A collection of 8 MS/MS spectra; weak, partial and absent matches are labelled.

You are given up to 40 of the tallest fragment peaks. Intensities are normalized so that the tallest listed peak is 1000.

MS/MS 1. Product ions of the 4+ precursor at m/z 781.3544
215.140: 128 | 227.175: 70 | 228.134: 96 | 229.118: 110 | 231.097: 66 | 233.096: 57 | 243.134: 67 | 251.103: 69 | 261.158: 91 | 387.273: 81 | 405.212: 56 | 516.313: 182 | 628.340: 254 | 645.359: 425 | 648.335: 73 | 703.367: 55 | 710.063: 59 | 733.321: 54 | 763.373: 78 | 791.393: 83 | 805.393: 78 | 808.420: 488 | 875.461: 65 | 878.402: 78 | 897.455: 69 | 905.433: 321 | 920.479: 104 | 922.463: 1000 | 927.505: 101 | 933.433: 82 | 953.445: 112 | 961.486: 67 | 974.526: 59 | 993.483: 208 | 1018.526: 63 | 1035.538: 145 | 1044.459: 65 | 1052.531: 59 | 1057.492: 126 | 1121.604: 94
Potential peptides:
  MTEEEVETLLAGHEDAN[Deamidated]GC[Carbamidomethyl]INYEELVR: probable, 85%
  MTEEEVETLLAGHEDANGC[Carbamidomethyl]INYEELVR as its M+1 isotope: unlikely, 5%
Molecular formula: C130H204N34O51S2
Matched peaks, assuming the first: 215.140 internal TL, 227.175 internal LL, 228.134 internal IN, 229.118 internal EV, 231.097 internal TE, 233.096 b2+, 243.134 internal EL, 387.273 y3+, 516.313 y4+, 628.340 y5-NH3+, 645.359 y5+, 791.393 y6-NH3+, 808.420 y6+, 878.402 b16++, 905.433 y7-NH3+, 922.463 y7+, 1018.526 y8-NH3+, 1035.538 y8+, 1044.459 b9-H2O+

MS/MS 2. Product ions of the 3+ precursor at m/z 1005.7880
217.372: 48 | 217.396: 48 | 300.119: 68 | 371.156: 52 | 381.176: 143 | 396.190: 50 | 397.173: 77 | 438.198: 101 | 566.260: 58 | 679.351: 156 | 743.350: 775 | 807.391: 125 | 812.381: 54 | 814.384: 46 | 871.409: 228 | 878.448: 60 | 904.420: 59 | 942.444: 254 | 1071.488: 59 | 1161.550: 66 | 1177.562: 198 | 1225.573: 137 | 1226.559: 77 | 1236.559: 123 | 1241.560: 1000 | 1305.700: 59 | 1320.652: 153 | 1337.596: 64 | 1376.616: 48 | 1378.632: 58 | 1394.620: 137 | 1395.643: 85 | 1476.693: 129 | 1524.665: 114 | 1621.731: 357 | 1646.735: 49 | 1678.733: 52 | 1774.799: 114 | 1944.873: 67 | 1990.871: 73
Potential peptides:
  GAP[Oxidation]GPPGPSGP[Oxidation]QGFTGPPGEP[Oxidation]GEAGAP[Oxidation]GPM[Oxidation]GPR: unlikely, 15%
  GAP[Oxidation]GPPGP[Oxidation]SGPQGFTGPPGEP[Oxidation]GEAGAP[Oxidation]GPM[Oxidation]GPR: unlikely, 15%
  GAPGPP[Oxidation]GPSGP[Oxidation]QGFTGPPGEP[Oxidation]GEAGAP[Oxidation]GPM[Oxidation]GPR: unlikely, 5%
  something else: likely, 65%
Matched peaks, assuming the first: 300.119 internal GEP[Oxidation], 371.156 internal P[Oxidation]GEA, 381.176 internal PPGE, 396.190 b5+, 397.173 internal PGEP[Oxidation], 679.351 y7-CH4SO+, 743.350 y7+, 814.384 y8+, 871.409 y9+, 878.448 y10-CH4SO+, 904.420 b11+, 942.444 y10+, 1071.488 y11+, 1177.562 y13-CH4SO+, 1236.559 b14+, 1241.560 y13+, 1337.596 b15+, 1376.616 b16-H2O+, 1378.632 y30-H2O++, 1394.620 b16+, 1524.665 y16+, 1621.731 y17+, 1678.733 y18+, 1774.799 b20+, 1944.873 b22+

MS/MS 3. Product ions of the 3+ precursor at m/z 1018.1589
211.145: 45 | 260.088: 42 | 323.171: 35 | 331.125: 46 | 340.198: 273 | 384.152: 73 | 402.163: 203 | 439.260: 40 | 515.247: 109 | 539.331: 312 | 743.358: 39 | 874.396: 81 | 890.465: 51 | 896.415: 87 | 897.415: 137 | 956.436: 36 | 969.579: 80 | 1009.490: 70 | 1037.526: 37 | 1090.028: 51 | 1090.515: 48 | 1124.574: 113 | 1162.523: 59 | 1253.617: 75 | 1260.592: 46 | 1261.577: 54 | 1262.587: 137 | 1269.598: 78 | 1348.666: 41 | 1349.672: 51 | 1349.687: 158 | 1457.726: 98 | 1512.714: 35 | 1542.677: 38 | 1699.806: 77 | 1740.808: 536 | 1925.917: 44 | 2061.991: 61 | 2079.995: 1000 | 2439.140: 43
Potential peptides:
  SGDAAIVEMVPGK[Carbamidomethyl]PMC[Carbamidomethyl]VESFSTYPPLGR: likely, 70%
  something else: unlikely, 30%
Matched peaks: 211.145 internal PL, 260.088 b3+, 331.125 b4+, 340.198 internal PGK[Carbamidomethyl], 384.152 b5-H2O+, 402.163 b5+, 515.247 b6+, 539.331 y5+, 743.358 b8+, 874.396 b9+, 890.465 y8+, 956.436 b18-NH3++, 1090.028 y19++, 1124.574 y10+, 1253.617 y11+, 1260.592 y22-H2O++, 1269.598 y22++, 1512.714 y13+, 1740.808 y15+, 1925.917 y16+, 2061.991 y18-H2O+, 2079.995 y18+, 2439.140 y21+

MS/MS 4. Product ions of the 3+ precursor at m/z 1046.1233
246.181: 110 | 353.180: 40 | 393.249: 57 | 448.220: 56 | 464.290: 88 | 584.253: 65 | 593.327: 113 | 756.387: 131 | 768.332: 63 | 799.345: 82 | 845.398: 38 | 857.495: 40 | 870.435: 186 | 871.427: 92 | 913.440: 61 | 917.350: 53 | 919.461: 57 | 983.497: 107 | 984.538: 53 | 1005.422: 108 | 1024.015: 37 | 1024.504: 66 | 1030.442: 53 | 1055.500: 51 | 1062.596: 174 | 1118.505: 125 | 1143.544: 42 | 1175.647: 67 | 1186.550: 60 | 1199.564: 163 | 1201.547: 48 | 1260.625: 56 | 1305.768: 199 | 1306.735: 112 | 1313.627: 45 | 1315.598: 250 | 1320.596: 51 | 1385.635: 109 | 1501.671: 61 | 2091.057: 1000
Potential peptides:
  M[Oxidation]KEDEVEQLMAGQEDAN[Deamidated]GC[Carbamidomethyl]INYEAFVK as its M+1 isotope: likely, 75%
  M[Oxidation]KEDEVEQLMAGQEDANGC[Carbamidomethyl]IN[Deamidated]YEAFVK as its M+1 isotope: unlikely, 10%
Organism: Danio rerio
Matched peaks, assuming the first: 246.181 y2+, 393.249 y3+, 464.290 y4+, 593.327 y5+, 756.387 y6+, 870.435 y7+, 1005.422 b8+, 1118.505 b9+, 1143.544 y9+, 1315.598 y11+, 1320.596 b11+, 1501.671 y13+

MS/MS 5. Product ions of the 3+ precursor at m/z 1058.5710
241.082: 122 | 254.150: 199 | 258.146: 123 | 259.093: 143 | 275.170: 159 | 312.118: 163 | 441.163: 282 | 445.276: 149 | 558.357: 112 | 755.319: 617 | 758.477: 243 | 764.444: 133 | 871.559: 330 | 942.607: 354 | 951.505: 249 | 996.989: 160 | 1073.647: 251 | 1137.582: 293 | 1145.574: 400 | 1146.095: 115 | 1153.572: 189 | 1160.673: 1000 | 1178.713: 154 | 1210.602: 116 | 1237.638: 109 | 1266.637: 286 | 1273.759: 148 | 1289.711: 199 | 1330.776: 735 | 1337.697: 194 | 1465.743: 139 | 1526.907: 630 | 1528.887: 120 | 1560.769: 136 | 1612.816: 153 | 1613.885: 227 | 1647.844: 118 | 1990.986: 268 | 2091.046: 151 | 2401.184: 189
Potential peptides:
  LASNPDAQGK[Carbamidomethyl]NIFFSPVGISMALSLLAVGAK: unlikely, 30%
  LASNPD[Carbamidomethyl]AQGKNIFFSPVGISMALSLLAVGAK: unlikely, 5%
  something else: likely, 65%
Matched peaks, assuming the first: 254.150 b3-H2O+, 258.146 y3-NH3+, 275.170 y3+, 445.276 y5+, 558.357 y6+, 758.477 y8+, 871.559 y9+, 942.607 y10+, 1073.647 y11+, 1153.572 b11+, 1160.673 y12+, 1266.637 b12+, 1273.759 y13+, 1330.776 y14+, 1337.697 y26-NH3++, 1526.907 y16+, 1560.769 b14+, 1647.844 b15+

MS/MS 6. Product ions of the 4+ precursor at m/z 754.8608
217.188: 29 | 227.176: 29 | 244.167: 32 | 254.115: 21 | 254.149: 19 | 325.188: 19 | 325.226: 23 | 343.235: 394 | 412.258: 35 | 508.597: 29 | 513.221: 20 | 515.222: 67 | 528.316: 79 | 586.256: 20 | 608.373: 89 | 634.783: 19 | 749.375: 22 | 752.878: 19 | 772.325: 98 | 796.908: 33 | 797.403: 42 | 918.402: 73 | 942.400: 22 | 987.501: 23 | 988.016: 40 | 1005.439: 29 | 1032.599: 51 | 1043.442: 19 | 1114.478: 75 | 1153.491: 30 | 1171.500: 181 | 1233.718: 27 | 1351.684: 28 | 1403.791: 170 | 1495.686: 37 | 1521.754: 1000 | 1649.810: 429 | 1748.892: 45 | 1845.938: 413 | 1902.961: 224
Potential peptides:
  GDRGEP[Oxidation]GSP[Oxidation]GTAGPVGAP[Oxidation]GPNGPSGAVGRP[Oxidation]GNR: unlikely, 35%
  something else: likely, 65%
Matched peaks: 254.149 internal GPV, 325.188 internal AGPV, 513.221 b11-H2O++, 515.222 b5+, 586.256 b13++, 634.783 b14++, 752.878 y16-NH3++, 772.325 b8+, 796.908 y17++, 797.403 y17++ M+1, 942.400 b10+, 987.501 y22++, 1043.442 b11+, 1114.478 b12+, 1153.491 b13-H2O+, 1171.500 b13+, 1351.684 y14+, 1495.686 b17+, 1521.754 y16+, 1649.810 y18+, 1748.892 y19+, 1845.938 y20+, 1902.961 y21+

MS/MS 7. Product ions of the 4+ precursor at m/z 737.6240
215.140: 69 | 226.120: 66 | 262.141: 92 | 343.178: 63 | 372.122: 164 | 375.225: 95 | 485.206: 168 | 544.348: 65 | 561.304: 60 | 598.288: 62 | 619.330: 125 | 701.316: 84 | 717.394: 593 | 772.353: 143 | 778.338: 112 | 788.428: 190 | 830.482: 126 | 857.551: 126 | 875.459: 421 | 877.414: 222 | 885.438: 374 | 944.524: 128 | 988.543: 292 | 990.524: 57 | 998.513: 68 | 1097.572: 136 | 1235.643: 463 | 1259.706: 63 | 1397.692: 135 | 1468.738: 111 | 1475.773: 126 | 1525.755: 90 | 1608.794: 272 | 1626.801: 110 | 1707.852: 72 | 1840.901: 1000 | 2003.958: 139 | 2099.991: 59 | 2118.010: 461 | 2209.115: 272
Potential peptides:
  [Carbamidomethyl]-GKAEAHFSLVHYAGTVDYNIVGWLDK: possible, 50%
  GK[Carbamidomethyl]AEAHFSLVHYAGTVDYNIVGWLDK: unlikely, 20%
  something else: unlikely, 30%
Matched peaks, assuming the first: 226.120 b2-NH3+, 262.141 y2+, 343.178 internal VGW, 375.225 y3+, 561.304 y4+, 717.394 y6+, 830.482 y7+, 944.524 y8+, 998.513 b9+, 1097.572 b10+, 1397.692 b12+, 1468.738 b13+, 1525.755 b14+, 1608.794 b15-H2O+, 1626.801 b15+, 1707.852 b16-H2O+, 1840.901 b17+, 2003.958 b18+, 2099.991 b19-H2O+, 2118.010 b19+

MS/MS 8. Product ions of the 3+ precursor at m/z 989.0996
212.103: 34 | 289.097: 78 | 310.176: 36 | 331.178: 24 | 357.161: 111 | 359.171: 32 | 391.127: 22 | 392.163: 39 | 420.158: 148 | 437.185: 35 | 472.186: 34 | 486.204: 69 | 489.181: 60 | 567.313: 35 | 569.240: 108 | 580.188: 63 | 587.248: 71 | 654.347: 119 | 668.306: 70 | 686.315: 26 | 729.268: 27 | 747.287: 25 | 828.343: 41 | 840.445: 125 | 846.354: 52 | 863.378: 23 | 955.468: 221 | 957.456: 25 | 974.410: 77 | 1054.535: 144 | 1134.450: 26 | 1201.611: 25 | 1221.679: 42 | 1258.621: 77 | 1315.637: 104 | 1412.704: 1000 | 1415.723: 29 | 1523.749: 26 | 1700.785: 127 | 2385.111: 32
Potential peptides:
  C[Pyro-carbamidomethyl]YIC[Carbamidomethyl]PVC[Carbamidomethyl]ETVC[Carbamidomethyl]QPGGFVDSVSGSIYK: likely, 70%
  something else: unlikely, 30%
Matched peaks: 212.103 internal PGG, 289.097 internal C[Carbamidomethyl]Q, 310.176 y2+, 357.161 internal C[Carbamidomethyl]PV, 359.171 internal PGGF, 391.127 internal C[Carbamidomethyl]ET, 392.163 a3+, 420.158 b3+, 437.185 internal YIC[Carbamidomethyl], 486.204 internal PVC[Carbamidomethyl]E, 567.313 y5+, 580.188 b4+, 587.248 internal PVC[Carbamidomethyl]ET, 654.347 y6+, 686.315 internal PVC[Carbamidomethyl]ETV, 840.445 y8+, 955.468 y9+, 1054.535 y10+, 1201.611 y11+, 1258.621 y12+, 1315.637 y13+, 1412.704 y14+, 1523.749 y15-NH3+, 1700.785 y16+

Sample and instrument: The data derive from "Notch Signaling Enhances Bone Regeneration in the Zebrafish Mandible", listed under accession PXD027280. The sample originates from Danio rerio. The proteins had been digested by trypsin. The spectra were recorded on Q Exactive HF. Fragment m/z values are singly charged equivalents where a charge could be assigned, and as recorded otherwise.